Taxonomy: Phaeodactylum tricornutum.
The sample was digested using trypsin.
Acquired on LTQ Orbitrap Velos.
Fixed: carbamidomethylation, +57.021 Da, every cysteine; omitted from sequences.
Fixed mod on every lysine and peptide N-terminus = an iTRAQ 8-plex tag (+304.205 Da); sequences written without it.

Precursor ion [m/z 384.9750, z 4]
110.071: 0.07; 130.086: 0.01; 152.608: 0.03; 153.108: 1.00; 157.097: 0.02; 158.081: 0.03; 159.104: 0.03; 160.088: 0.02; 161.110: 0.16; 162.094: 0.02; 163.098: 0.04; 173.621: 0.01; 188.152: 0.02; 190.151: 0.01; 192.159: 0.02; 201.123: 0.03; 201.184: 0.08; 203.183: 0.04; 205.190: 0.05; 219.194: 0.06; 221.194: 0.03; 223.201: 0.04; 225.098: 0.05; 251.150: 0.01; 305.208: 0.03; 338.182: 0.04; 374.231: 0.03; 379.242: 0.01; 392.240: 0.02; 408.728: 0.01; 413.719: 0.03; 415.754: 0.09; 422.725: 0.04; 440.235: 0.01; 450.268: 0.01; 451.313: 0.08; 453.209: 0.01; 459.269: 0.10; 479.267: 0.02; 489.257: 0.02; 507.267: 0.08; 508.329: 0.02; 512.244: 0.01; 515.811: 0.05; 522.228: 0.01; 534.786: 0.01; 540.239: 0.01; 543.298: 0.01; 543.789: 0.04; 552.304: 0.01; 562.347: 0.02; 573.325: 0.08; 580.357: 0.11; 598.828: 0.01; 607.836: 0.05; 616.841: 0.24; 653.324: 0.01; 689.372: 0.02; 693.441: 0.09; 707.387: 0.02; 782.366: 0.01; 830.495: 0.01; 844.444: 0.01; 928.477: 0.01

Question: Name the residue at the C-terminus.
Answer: Lysine (K).

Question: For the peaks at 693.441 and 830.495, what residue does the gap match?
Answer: For a gap of 137.054, the match is histidine (H), with residue mass 137.059.

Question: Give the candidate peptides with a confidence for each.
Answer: SDLSHLEK
Confidence: near certain, 99%

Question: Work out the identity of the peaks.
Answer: {"110.071": "imm H", "338.182": "internal LSH", "392.240": "b(1)", "413.719": "b(5)-H2O(2+)", "415.754": "y(4)(2+)", "422.725": "b(5)(2+)", "450.268": "y(5)-H2O(2+)", "451.313": "y(1)", "453.209": "internal DLSH", "459.269": "y(5)(2+)", "479.267": "b(6)(2+)", "489.257": "b(2)-H2O", "507.267": "b(2)", "515.811": "y(6)(2+)", "534.786": "b(7)-H2O(2+)", "543.789": "b(7)(2+)", "562.347": "y(2)-H2O", "573.325": "y(7)(2+)", "580.357": "y(2)", "689.372": "b(4)-H2O", "693.441": "y(3)", "707.387": "b(4)", "830.495": "y(4)", "844.444": "b(5)"}